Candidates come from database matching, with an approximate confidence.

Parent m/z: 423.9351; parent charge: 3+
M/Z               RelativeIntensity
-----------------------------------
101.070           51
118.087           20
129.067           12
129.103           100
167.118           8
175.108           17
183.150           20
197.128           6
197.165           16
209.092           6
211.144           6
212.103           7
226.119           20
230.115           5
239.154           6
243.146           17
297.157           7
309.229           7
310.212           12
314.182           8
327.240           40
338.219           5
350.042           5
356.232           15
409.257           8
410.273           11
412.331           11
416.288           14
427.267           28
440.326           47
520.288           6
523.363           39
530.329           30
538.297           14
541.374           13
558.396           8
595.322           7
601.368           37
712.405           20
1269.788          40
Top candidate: KVVLTQANKLGV
Conf.: 0.99
PTMs: none | Theoretical neutral mass: 1268.7816 Da | Error: +1.5 ppm | Matched intensity: 65% | Cleavages seen: 8 of 11 | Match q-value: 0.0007 | Protein: Protein transport protein Sec31A (SEC31A, O94979) | Residues: 1209-1220 | Taxon: Homo sapiens | Precursor neutral mass: 1268.783 Da | Stretches of unproven order: K1-V3, K9-L10
Fragment assignments:
  118.087 y1 +V
  175.108 y2 +G
  416.288 y4 +KL
  530.329 y5 +N
  601.368 y6 +A
  327.240 b3 +KVV
  440.326 b4 +L
  541.374 b5 +T
  712.405 y7-17
  211.144 b2-17
  309.229 b3-18
  310.212 b3-17
  523.363 b5-18
  412.331 a4
  1269.788 p
  212.103 internal TQ-18
  230.115 internal TQ
  243.146 internal NK
  314.182 internal ANK
  356.232 internal NKL
  427.267 internal ANKL
  101.070 immonium Q

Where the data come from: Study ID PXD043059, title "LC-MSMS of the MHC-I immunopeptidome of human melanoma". Species: Homo sapiens. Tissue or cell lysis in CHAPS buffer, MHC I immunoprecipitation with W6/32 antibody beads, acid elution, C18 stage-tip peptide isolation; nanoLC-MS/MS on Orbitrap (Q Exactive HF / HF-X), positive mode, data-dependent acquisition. Conditions of this sample: extract: MHC class I immunoprecipitated peptides. Keep in mind that nobody digested this sample with a protease before measuring it.